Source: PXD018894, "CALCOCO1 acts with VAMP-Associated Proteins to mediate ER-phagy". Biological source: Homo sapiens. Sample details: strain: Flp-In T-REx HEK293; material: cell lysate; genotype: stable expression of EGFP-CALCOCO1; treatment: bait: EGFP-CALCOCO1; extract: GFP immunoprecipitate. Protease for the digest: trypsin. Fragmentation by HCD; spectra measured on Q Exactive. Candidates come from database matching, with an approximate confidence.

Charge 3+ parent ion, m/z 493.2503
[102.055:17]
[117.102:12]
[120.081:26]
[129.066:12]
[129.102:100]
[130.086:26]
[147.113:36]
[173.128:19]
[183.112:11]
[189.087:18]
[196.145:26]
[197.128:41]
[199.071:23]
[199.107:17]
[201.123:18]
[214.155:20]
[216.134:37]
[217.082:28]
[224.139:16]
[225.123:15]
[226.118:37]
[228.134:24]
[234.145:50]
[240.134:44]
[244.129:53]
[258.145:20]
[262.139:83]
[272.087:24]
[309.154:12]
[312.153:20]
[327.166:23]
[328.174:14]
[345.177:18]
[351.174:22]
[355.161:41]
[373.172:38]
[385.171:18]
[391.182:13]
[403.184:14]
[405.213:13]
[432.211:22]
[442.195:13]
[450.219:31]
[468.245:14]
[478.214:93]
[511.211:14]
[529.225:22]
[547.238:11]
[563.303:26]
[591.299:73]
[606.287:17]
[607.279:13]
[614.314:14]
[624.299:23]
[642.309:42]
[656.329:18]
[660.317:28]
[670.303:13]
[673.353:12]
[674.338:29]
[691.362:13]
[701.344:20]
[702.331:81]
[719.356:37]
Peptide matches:
1) EKDSSLVQLSES(fo)K (confidence 55%)
2) EKDSSLVQLS(fo)ESK (confidence 30%)
Too few site-determining ions to place the modification firmly.
Protein's organism: Homo sapiens
Peaks accounted for, taking the likeliest candidate: 147.113: y1 | 262.139: y2 | 391.182: y3 | 478.214: y4 | 591.299: y5 | 719.356: y6 | 258.145: b2 | 373.172: b3 | 547.238: b5 | 660.317: b6 | 129.102: y1-H2O | 130.086: y1-NH3 | 244.129: y2-H2O | 701.344: y6-H2O | 702.331: y6-NH3 | 351.174: y6-H2O++ | 240.134: b2-H2O | 355.161: b3-H2O | 442.195: b4-H2O | 529.225: b5-H2O | 642.309: b6-H2O | 102.055: a1 | 345.177: a3 | 173.128: SL-CO internal | 183.112: SL-H2O internal | 189.087: SE-CO internal | 199.071: SE-H2O internal | 201.123: SL internal | 217.082: SE internal | 228.134: VQ internal | 403.184: DSSL internal